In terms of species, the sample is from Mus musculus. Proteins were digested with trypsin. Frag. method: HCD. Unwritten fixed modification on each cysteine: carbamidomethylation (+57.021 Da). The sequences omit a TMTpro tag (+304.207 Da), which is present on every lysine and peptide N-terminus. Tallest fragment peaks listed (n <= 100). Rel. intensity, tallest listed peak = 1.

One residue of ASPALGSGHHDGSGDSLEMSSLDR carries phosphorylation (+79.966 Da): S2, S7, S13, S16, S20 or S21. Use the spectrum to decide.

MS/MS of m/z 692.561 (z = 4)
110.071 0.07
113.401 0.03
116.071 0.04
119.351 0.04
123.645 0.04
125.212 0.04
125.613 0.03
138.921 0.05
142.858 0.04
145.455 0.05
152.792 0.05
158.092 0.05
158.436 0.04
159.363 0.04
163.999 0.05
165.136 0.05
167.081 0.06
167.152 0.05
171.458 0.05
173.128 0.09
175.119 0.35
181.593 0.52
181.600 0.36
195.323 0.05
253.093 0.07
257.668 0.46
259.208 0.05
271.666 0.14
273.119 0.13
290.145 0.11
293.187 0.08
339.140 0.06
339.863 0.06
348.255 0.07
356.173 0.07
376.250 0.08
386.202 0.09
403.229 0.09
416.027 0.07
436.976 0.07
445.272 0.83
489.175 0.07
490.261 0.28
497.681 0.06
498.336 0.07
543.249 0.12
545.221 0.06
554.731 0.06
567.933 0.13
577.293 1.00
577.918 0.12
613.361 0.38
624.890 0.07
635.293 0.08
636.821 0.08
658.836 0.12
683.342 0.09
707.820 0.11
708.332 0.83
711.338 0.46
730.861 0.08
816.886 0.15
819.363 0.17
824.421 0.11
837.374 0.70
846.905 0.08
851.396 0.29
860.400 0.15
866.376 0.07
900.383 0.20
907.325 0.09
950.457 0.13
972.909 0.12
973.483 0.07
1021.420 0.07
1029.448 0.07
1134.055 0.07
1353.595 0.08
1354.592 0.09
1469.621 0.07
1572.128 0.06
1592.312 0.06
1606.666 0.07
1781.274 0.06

The evidence from b2+ at 543.249, b4+ at 711.338 and b5+ at 824.421 fits S2 and not S7. The fragment evidence, b2+ at 543.249, b11++ at 707.820 and b4+ at 711.338, agrees with S2 but not with S13. A modification at S2 accounts for b2+ at 543.249, b11++ at 707.820 and b4+ at 711.338, whereas one at S16 does not. The modification is placed on S2, which gives AS(+79.97)PALGSGHHDGSGDSLEMSSLDR.

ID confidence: 99%
Assigned peaks:
| m/z | ion |
|---|---|
| 110.07 | immonium H |
| 158.09 | y1-NH3+ |
| 175.12 | y1+ |
| 253.09 | int. HD |
| 273.12 | y2-NH3+ |
| 290.15 | y2+ |
| 339.14 | int. GSGH |
| 348.26 | a1+ |
| 376.25 | b1+ |
| 386.20 | y3-NH3+ |
| 403.23 | y3+ |
| 445.27 | b2-H3PO4+ |
| 490.26 | y4+ |
| 543.25 | b2+ |
| 577.29 | y5+ |
| 613.36 | b4-H3PO4+ |
| 658.84 | b11-H3PO4++ |
| 683.34 | a4+ |
| 707.82 | b11++ |
| 708.33 | y6+ |
| 711.34 | b4+ |
| 730.86 | b13-H3PO4++ |
| 816.89 | b15-H3PO4++ |
| 819.36 | y7-H2O+ |
| 824.42 | b5+ |
| 837.37 | y7+ |
| 860.40 | b16-H3PO4++ |
| 900.38 | y17++ |
| 950.46 | y8+ |
| 1353.60 | y13+ |
| 1354.59 | y13+ isotope |